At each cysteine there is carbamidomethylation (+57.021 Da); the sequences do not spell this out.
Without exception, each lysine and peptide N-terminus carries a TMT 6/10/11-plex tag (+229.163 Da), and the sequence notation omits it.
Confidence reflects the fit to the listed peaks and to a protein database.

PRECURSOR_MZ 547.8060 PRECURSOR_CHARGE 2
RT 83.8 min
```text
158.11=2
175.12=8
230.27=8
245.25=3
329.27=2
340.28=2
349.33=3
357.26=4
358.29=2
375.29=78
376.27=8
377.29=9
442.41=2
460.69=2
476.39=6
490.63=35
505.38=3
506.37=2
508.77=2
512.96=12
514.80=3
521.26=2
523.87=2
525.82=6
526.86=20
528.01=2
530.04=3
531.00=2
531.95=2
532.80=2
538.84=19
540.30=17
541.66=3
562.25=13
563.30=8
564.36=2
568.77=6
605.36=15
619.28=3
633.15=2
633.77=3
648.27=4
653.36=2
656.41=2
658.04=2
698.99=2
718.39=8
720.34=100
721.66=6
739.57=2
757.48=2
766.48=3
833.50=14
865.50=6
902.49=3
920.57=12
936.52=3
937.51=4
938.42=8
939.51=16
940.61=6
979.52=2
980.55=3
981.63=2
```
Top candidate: FVEDLSR - secure
Elemental formula: C46[13C]4H80N11[15N]O15; Monoisotopic mass: 1093.5971 Da; Source protein: ubiquitinyl hydrolase 1 (PAPYR_3697, A0ABQ8UU85); Protein positions: 110-116; Organism: Paratrimastix pyriformis; Residues whose order the peaks leave open: none
Fragment matches:
```text
158.11=2 (unassigned)
175.12=8 (y1)
230.27=8 (unassigned)
245.25=3 (y2-NH3)
329.27=2 (unassigned)
340.28=2 (unassigned)
349.33=3 (a1)
357.26=4 (y3-H2O)
358.29=2 (unassigned)
375.29=78 (y3)
376.27=8 (y3 isotope)
377.29=9 (b1)
442.41=2 (unassigned)
460.69=2 (unassigned)
476.39=6 (b2)
490.63=35 (unassigned)
505.38=3 (unassigned)
506.37=2 (unassigned)
508.77=2 (unassigned)
512.96=12 (unassigned)
514.80=3 (unassigned)
521.26=2 (unassigned)
523.87=2 (unassigned)
525.82=6 (unassigned)
526.86=20 (unassigned)
528.01=2 (unassigned)
530.04=3 (unassigned)
531.00=2 (unassigned)
531.95=2 (unassigned)
532.80=2 (unassigned)
538.84=19 (precursor-H2O 2+)
540.30=17 (unassigned)
541.66=3 (unassigned)
562.25=13 (unassigned)
563.30=8 (unassigned)
564.36=2 (unassigned)
568.77=6 (unassigned)
605.36=15 (b3)
619.28=3 (y5)
633.15=2 (unassigned)
633.77=3 (unassigned)
648.27=4 (unassigned)
653.36=2 (unassigned)
656.41=2 (unassigned)
658.04=2 (unassigned)
698.99=2 (unassigned)
718.39=8 (y6)
720.34=100 (b4)
721.66=6 (unassigned)
739.57=2 (unassigned)
757.48=2 (unassigned)
766.48=3 (unassigned)
833.50=14 (b5)
865.50=6 (unassigned)
902.49=3 (b6-H2O)
920.57=12 (b6)
936.52=3 (unassigned)
937.51=4 (unassigned)
938.42=8 (unassigned)
939.51=16 (unassigned)
940.61=6 (unassigned)
979.52=2 (unassigned)
980.55=3 (unassigned)
981.63=2 (unassigned)
```

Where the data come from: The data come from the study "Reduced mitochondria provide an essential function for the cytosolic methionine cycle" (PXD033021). Origin (species): Paratrimastix pyriformis. Recorded for this sample: material: cells; tmt channels: differential centrifugation subcellular fractions (LOPIT). Proteins were subjected to digestion with trypsin. Fragmentation: CID; instrument: Orbitrap Fusion. Fragment tolerance: 0.5 m/z.